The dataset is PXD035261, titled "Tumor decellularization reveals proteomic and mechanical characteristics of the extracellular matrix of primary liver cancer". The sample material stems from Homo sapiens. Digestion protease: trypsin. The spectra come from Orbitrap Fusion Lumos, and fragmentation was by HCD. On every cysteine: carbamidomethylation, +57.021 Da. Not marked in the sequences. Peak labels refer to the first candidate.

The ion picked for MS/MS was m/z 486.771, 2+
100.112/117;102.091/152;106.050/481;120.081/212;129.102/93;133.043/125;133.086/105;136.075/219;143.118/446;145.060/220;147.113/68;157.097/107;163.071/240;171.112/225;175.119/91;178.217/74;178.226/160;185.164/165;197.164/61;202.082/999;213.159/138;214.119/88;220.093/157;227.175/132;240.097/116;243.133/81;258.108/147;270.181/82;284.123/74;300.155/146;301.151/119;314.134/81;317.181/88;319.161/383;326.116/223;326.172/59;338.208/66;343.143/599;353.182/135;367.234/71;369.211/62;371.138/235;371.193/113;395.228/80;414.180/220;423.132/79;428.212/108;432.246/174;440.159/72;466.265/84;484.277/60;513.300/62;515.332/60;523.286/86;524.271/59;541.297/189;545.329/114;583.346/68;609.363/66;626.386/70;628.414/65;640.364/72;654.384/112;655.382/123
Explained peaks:
y1	106.05
int(VG-CO)	129.10
a2	143.12
y2-H2O	145.06
int(VG)	157.10
y2	163.07
b2	171.11
int(LV-CO)	185.16
y3-H2O	202.08
int(LV)	213.16
int(VGG)	214.12
y3	220.09
int(LL)	227.18
int(EQ-H2O)	240.10
int(LE)	243.13
int(EQ)	258.11
int(LVG)	270.18
b3	300.16
y4-H2O	301.15
y4	319.16
int(LEQ-H2O)	353.18
int(LEQ)	371.19
b4	428.21
y5	432.25
int(LEQL)	484.28
a5	513.30
b5-H2O	523.29
b5-NH3	524.27
b5	541.30
y6	545.33
a6	626.39
b6	654.38
y7-H2O	655.38
Shortlist: {"GLEQLLVGGS": "99%"}
PTMs: none
Chemical formula: C42H73N11O15
Intensity explained: 61%
Backbone bonds with an ion: 8 of 9
From protein: Collagen alpha-1(VI) chain (COL6A1, P12109)
Stretches of unproven order: G1-L2